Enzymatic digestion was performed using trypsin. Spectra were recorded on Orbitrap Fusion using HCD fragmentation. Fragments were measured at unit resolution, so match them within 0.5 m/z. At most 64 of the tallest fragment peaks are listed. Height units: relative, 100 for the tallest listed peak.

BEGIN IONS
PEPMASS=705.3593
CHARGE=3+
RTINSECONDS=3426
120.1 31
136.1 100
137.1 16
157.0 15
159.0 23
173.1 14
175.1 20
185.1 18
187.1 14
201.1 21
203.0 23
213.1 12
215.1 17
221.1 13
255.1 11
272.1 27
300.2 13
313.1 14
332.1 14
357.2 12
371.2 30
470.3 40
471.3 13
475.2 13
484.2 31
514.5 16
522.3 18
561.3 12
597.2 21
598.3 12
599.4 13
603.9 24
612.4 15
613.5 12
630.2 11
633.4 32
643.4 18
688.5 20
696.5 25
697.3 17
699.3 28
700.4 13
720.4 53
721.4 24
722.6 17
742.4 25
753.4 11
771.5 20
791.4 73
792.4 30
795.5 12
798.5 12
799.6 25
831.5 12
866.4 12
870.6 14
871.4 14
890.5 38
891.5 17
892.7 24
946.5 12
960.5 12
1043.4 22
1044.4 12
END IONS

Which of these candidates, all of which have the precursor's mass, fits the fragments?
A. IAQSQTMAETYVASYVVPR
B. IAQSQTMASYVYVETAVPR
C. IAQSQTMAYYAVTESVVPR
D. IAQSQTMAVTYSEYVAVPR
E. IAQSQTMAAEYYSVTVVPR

IAQSQTMAETYVASYVVPR, labeled A. b and y ion matches: 13 for A, 9 for B, 8 for C, 7 for D and 8 for E.

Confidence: very strong
Marked peaks:
imm. Y 136.1
y1 175.1
b2 185.1
y2-NH3 255.1
y2 272.1
b3 313.1
y3 371.2
y4 470.3
y4 M+1 471.3
b10-H2O++ 522.3
b11-H2O++ 603.9
y5 633.4
y6 720.4
y6 M+1 721.4
b7-H2O 742.4
y7 791.4
y7 M+1 792.4
b8 831.5
y8 890.5
y8 M+1 891.5
b9 960.5